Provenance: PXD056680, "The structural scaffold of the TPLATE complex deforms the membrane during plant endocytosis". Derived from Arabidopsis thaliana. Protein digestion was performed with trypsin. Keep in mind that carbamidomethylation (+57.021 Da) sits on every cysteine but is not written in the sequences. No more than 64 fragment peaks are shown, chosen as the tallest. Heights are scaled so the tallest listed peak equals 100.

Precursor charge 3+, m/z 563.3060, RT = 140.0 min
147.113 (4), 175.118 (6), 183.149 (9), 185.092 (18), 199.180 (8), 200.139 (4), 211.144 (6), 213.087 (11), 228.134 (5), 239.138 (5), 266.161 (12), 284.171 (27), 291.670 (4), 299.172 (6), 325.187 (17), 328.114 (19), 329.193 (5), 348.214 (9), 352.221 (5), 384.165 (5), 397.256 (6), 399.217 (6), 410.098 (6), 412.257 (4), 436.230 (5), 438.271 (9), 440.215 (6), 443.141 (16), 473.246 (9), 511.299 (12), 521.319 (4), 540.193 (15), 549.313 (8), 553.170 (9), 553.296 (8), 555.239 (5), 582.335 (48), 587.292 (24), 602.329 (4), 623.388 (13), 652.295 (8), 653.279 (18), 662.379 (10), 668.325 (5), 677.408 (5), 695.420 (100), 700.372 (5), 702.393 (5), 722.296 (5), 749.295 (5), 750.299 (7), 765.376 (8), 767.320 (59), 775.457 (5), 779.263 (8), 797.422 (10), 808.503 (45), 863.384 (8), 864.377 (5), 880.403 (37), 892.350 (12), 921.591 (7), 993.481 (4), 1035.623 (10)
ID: DPDDPLNIIIANIHK
Assignment confidence: 0.75
Lower-ranked matches: PDDDPLNIIIANIHK [0.25]
Two adjacent residues could be the other way round.
Neutral mass: 1686.896 Da
Assigned peaks (top candidate): 147.11 y1, 183.15 internal PL-CO, 185.09 a2, 200.14 internal LN-CO, 211.14 internal PL, 213.09 b2, 228.13 internal LN, 266.16 y2-H2O, 284.17 y2, 291.67 y5²⁺, 299.17 internal IAN, 325.19 internal PLN, 328.11 b3, 348.21 y6²⁺, 397.26 y3, 412.26 internal IIAN, 436.23 internal ANIH, 438.27 internal PLNI, 440.22 internal DPLN, 443.14 b4, 511.30 y4, 540.19 b5, 582.34 y5, 623.39 y11²⁺, 652.30 internal PDDPLN, 653.28 b6, 695.42 y6, 750.30 b7-NH3, 767.32 b7, 808.50 y7, 863.38 b8-NH3, 880.40 b8, 921.59 y8, 993.48 b9, 1035.62 y9